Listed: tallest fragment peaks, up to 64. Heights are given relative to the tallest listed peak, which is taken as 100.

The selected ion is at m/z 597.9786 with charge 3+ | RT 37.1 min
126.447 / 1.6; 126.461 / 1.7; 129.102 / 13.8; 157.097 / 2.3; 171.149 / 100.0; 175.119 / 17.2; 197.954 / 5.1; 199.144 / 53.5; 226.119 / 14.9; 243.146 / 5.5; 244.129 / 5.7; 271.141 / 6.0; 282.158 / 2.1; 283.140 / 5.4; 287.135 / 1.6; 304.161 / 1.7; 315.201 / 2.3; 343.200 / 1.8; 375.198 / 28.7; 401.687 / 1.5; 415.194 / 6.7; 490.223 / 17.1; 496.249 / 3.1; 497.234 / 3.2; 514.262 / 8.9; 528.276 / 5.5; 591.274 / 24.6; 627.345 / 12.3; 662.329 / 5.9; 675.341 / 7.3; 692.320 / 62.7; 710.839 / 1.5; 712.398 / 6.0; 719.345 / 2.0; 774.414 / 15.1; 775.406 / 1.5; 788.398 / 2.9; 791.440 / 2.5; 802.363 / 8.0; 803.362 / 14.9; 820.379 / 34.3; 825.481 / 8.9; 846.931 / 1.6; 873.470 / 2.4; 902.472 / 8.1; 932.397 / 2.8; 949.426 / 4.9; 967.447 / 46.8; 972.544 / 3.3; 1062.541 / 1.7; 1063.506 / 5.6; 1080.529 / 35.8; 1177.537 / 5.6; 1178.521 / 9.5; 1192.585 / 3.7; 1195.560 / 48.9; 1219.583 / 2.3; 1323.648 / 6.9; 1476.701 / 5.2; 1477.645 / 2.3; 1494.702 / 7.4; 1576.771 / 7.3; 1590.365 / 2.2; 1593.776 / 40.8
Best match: VVVGNKDLFQTTDAER 0.99
Precursor error: -1.3 ppm; Bonds covered: 15 of 15; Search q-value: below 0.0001; Protein: Phosphoacetylglucosamine mutase (SMACR_05188, A0A8S8ZSI7); Observed mass: 1790.914 Da
Fragment ions:
175.119  y1 +R
304.161  y2 +E
375.198  y3 +A
490.223  y4 +D
591.274  y5 +T
692.320  y6 +T
820.379  y7 +Q
967.447  y8 +F
1080.529  y9 +L
1195.560  y10 +D
1323.648  y11 +K
662.329  y11^2
719.345  y12^2 +N
1494.702  y13 +G
1593.776  y14 +V
846.931  y15^2 +V
199.144  b2 +VV
712.398  b7
825.481  b8 +L
972.544  b9 +F
287.135  y2-17
802.363  y7-18
401.687  y7-18^2
949.426  y8-18
1063.506  y9-17
1177.537  y10-18
1178.521  y10-17
710.839  y12-17^2
1476.701  y13-18
1576.771  y14-17
788.398  y14-18^2
171.149  a2
129.102  VG-28 internal
157.097  VG internal
243.146  NK internal
244.129  KD internal
271.141  VGN internal
415.194  GNKD internal

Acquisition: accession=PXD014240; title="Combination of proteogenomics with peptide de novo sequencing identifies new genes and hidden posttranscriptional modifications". The sample was obtained from Sordaria macrospora. Sample details: strain: R19027 (wild type); genotype: wild type; genome: PRJNA391581; material: mycelium; time: 7 days; medium: BMM liquid medium; method: trypsin digestion, pH 8. The digesting enzyme was trypsin.